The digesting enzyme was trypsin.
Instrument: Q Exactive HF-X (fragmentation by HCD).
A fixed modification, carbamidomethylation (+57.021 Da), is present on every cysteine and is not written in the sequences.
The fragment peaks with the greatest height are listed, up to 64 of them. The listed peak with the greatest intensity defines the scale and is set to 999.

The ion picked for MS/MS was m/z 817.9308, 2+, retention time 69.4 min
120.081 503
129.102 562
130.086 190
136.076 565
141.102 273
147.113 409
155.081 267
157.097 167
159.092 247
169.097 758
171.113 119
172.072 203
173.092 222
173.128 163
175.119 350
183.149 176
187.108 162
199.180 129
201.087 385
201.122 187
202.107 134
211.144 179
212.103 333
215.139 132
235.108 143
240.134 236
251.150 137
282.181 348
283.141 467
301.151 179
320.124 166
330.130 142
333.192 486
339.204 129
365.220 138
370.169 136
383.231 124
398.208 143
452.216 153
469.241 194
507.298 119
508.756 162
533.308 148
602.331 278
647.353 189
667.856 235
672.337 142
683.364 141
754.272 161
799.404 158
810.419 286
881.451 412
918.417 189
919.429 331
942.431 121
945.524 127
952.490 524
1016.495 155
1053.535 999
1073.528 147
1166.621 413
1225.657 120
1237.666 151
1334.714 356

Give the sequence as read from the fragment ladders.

The uncharged mass of the precursor at m/z 817.9308 (2+) is 1633.847 Da.

Here is the y series, read from the C-terminus and starting from water plus a proton (19.018):
y1 147.113: +128.095 = K
y2 333.192: +186.079 = W
y4 533.308: +200.116 = perhaps L/I + S, or T + V (order unknown)
y5 647.353: +114.045 = N
y6 810.419: +163.066 = Y
y7 881.451: +71.032 = A
y8 952.490: +71.039 = A
y9 1053.535: +101.045 = T
y10 1166.621: +113.086 = L/I
y11 1237.666: +71.045 = A
y12 1334.714: +97.048 = P
End of the y ladder to MH+: 300.14 = perhaps H + Y, or N + W (order unknown)

b ladder, read from the N-terminal end, beginning with a proton (1.007):
b2 187.108: +186.101 = perhaps S + V (order unknown)
b3 301.151: +114.043 = N
b4 398.208: +97.057 = P
b5 469.241: +71.033 = A

That gives [gap 186.101]NPALTAAYN[gap 200.116]WK; these steps do not settle the rest. L stands for leucine or isoleucine, which have the same mass.

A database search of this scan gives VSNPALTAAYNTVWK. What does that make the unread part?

VS accounts for the 186.101 gap (calc. 186.100).
TV accounts for the 200.116 gap (calc. 200.116).
Peptide mass: 1633.846 Da (calculated).

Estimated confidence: confident, 99%
Annotated peaks: y1 at 147.113, y2 at 333.192, y4 at 533.308, y5 at 647.353, y6 at 810.419, y7 at 881.451, y8 at 952.490, y9 at 1053.535, y10 at 1166.621, y11 at 1237.666, y12 at 1334.714, y12(2+) at 667.856, b2 at 187.108, b3 at 301.151, b4 at 398.208, b5 at 469.241, y1-18 at 129.102, y1-17 at 130.086, b2-18 at 169.097, b3-18 at 283.141, b5-17 at 452.216, internal-TA-18 at 155.081, internal-TA at 173.092, internal-TV-28 at 173.128, internal-TV at 201.122, internal-NP at 212.103, internal-LT at 215.139, internal-AY at 235.108, internal-PAL at 282.181, internal-PALT at 383.231, imm Y at 136.076, imm W at 159.092